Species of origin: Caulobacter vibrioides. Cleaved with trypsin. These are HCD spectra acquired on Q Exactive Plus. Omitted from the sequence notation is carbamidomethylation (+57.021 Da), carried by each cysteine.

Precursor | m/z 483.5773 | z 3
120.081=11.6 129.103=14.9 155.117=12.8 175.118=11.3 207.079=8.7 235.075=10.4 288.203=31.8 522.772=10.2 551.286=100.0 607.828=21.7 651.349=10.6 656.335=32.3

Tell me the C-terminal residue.
The residue is arginine (R).

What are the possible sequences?
M[+15.9949]SLGGVRDEAEIR
Posterior probability: 0.99
Lower-ranked matches: n/a

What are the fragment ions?
- 175.118: y1+
- 207.079: a2+
- 235.075: b2+
- 288.203: y2+
- 522.772: y9++
- 551.286: y10++
- 607.828: y11++
- 651.349: y12++

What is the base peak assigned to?
m/z 551.286 is labelled y10++, which refers to the last 10 residues (GGVRDEAEIR), charge 2+.